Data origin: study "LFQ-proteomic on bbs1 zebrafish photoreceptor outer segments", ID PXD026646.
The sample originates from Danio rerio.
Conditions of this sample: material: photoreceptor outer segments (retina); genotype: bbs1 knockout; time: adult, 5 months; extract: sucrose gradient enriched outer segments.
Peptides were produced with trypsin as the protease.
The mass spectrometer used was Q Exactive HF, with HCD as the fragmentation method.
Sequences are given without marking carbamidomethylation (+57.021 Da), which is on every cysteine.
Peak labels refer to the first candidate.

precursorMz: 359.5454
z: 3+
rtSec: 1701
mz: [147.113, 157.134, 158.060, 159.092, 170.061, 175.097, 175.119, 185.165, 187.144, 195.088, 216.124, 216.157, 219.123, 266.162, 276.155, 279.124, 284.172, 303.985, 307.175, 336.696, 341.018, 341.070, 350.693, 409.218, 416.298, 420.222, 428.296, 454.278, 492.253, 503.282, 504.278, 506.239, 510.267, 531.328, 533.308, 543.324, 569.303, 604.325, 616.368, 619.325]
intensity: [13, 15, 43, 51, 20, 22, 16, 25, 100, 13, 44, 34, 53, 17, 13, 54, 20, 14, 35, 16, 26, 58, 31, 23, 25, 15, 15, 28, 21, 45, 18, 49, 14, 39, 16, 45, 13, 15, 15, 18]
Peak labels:
  147.113 y1 +K
  284.172 y2 +H
  454.278 y4 +AV
  195.088 b2 +HG
  409.218 b4 +TI
  510.267 b5 +T
  266.162 y2-H2O
  492.253 b5-H2O
Rank 1: HGTITLAVHK 0.90
Mods: none; Molecular formula: C48H81N15O13; Precursor mass error: +0.5 ppm; Intensity explained: 13%; Backbone bonds with an ion: 6 of 9; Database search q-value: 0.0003; Precursor neutral mass: 1075.614 Da